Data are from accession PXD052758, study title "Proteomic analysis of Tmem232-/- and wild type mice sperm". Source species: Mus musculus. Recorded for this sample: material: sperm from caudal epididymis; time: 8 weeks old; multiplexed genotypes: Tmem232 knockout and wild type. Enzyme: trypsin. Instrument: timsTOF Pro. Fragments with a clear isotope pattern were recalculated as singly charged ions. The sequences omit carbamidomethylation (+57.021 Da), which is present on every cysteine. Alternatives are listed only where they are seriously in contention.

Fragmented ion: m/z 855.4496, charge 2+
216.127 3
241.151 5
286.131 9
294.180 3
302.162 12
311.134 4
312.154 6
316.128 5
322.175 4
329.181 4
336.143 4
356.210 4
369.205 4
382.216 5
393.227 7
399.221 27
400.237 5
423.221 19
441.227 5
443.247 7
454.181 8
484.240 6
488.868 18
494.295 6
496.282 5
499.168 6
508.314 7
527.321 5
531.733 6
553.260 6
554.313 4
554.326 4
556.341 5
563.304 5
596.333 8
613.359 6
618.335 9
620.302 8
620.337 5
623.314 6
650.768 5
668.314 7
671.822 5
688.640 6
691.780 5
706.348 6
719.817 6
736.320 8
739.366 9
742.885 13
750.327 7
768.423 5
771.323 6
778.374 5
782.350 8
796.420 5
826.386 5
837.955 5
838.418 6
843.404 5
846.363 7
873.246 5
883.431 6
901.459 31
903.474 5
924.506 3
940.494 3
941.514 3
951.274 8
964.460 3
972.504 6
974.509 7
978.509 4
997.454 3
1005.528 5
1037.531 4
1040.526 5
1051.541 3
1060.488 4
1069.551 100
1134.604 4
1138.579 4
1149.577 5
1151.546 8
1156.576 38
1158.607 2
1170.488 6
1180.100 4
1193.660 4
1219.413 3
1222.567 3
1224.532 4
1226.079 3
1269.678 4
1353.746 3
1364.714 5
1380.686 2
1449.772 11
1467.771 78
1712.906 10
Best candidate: ELPTLSPAPDTGLSPSK
ID confidence: strong
Alternatives: none
Modifications: none
Formula: C75H124N18O27
Precursor error: -2.2 ppm
Share of listed intensity explained: 42%
Fragment annotation: y9 at 901.459; y10 at 972.504; y11 at 1069.551; y12 at 1156.576; y13 at 1269.678; y15 at 1467.771; b4 at 441.227; b5 at 554.313; y11-H2O at 1051.541; y12-H2O at 1138.579; y15-H2O at 1449.772; b3-H2O at 322.175; b4-H2O at 423.221; internal PTLS at 399.221; internal PDTGL at 484.240